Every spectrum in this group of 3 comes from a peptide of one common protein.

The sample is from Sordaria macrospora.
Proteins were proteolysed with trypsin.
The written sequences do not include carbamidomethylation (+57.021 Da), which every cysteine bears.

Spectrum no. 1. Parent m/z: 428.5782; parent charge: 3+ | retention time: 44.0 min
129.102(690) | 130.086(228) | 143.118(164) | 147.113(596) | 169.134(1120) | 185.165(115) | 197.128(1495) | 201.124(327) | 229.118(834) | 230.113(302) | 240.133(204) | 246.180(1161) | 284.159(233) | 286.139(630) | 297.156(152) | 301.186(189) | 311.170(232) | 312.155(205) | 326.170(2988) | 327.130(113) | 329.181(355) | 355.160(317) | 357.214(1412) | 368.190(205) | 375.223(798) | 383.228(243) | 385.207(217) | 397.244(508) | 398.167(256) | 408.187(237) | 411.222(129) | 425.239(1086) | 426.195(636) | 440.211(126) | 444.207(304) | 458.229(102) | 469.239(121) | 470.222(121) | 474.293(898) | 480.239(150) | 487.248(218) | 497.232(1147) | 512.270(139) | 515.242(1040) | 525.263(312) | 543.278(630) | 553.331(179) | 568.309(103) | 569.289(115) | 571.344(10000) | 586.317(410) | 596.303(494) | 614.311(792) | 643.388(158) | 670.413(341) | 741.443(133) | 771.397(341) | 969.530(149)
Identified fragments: 129.10: y1-H2O; 130.09: y1-NH3; 147.11: y1; 169.13: internal VP-CO; 197.13: internal VP; 201.12: a2; 229.12: b2; 230.11: internal SAA; 246.18: y2; 286.14: b3; 326.17: internal PVE; 329.18: internal VSAA; 357.21: y3-H2O; 375.22: y3; 385.21: b4; 425.24: internal VPVE; 474.29: y4; 525.26: b6-H2O; 543.28: b6; 553.33: y5-H2O; 571.34: y5; 586.32: a7; 596.30: b7-H2O; 614.31: b7; 670.41: y6; 741.44: y7
Matches:
1. VEGVSAAVPVEVK - 99%

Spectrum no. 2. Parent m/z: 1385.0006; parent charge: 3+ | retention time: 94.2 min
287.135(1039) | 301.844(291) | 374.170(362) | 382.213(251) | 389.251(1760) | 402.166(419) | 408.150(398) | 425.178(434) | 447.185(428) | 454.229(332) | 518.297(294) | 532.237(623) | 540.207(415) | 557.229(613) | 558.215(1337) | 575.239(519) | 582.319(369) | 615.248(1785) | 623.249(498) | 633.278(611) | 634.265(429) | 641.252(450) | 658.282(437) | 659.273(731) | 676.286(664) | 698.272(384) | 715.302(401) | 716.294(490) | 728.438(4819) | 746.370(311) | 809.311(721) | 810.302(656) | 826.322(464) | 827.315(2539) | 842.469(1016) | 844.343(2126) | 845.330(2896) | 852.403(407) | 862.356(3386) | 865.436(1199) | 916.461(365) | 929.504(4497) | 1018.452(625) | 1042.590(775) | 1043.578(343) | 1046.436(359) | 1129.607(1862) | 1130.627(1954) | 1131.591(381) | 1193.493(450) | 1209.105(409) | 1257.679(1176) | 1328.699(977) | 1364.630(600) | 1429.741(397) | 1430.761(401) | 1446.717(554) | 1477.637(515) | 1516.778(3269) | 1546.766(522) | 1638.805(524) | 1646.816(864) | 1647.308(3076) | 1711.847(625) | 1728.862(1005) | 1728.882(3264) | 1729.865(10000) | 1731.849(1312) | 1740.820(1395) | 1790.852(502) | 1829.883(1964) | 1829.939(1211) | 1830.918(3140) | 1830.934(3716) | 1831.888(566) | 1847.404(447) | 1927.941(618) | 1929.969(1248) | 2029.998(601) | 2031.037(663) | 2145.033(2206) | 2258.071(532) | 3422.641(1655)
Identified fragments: 287.14: b3; 374.17: b4; 389.25: y3; 454.23: internal NPLE; 518.30: y4; 532.24: internal PSFAE; 557.23: b6-H2O; 558.22: b6-NH3; 575.24: b6; 658.28: b7-H2O; 659.27: b7-NH3; 676.29: b7; 715.30: b8-H2O; 716.29: b8-NH3; 728.44: y6; 842.47: y7; 844.34: b9-H2O; 845.33: b9-NH3; 862.36: b9; 929.50: y8; 1042.59: y9; 1046.44: b11; 1129.61: y10; 1193.49: b12; 1257.68: y11; 1328.70: y12; 1429.74: y13; 1516.78: y14; 1711.85: y16-NH3; 1728.88: y16; 1829.94: y17
Matches:
1. TQGSSNTGEPSFAETIMSALNTVTPDSTAQSISNPLENKK - 99%

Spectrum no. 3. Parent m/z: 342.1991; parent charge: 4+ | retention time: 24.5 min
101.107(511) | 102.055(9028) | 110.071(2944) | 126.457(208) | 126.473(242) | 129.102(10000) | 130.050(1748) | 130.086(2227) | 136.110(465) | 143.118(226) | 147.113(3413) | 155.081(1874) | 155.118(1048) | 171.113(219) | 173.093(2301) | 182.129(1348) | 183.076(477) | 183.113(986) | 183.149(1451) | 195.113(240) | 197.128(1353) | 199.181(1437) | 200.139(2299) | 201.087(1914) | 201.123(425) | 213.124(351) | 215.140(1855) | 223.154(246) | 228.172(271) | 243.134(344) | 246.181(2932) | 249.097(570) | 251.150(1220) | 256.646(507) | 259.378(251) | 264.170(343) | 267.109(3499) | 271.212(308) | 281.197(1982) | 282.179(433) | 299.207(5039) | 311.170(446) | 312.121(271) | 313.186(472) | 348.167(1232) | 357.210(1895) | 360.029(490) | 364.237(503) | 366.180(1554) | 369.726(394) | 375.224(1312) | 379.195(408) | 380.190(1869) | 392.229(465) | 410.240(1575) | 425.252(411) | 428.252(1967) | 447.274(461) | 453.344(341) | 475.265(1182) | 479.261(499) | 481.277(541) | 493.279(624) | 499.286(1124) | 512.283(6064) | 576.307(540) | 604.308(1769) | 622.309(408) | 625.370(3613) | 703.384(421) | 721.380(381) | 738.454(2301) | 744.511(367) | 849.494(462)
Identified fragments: 101.11: a1; 102.06: Imm-E; 110.07: Imm-H; 129.10: y1-H2O; 130.09: y1-NH3; 143.12: internal AV-CO; 147.11: y1; 171.11: internal AV; 173.09: internal EA-CO; 182.13: b2-H2O; 183.08: internal EA-H2O; 183.11: b2-NH3; 200.14: b2; 201.09: internal EA; 215.14: internal EL-CO; 223.15: internal LH-CO; 228.17: y2-H2O; 243.13: internal EL; 246.18: y2; 249.10: internal HE-H2O; 251.15: internal LH; 256.65: y4(2+); 267.11: internal HE; 271.21: a3; 281.20: b3-H2O; 282.18: b3-NH3; 299.21: b3; 313.19: y5(2+); 348.17: internal HEV-H2O; 357.21: y3-H2O; 364.24: internal LLH; 366.18: internal HEV; 369.73: y6(2+); 375.22: y3; 380.19: internal LHE; 410.24: b4-H2O; 425.25: y7-H2O(2+); 428.25: b4; 479.26: internal LHEV; 481.28: b5-H2O; 493.28: internal ELLH; 499.29: b5; 512.28: y4; 625.37: y5; 738.45: y6; 849.49: y7-H2O
Matches:
1. KAVEAELLHEVK - 99%

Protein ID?
Uncharacterized protein (SMACR_06292, A0A8S8ZWH9).

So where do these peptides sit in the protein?
TQGSSNTGEPSFAETIMSALNTVTPDSTAQSISNPLENKK (8-47), VEGVSAAVPVEVK (521-533), KAVEAELLHEVK (680-691).

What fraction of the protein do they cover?
Sequence coverage is 8% (65 of 807 residues).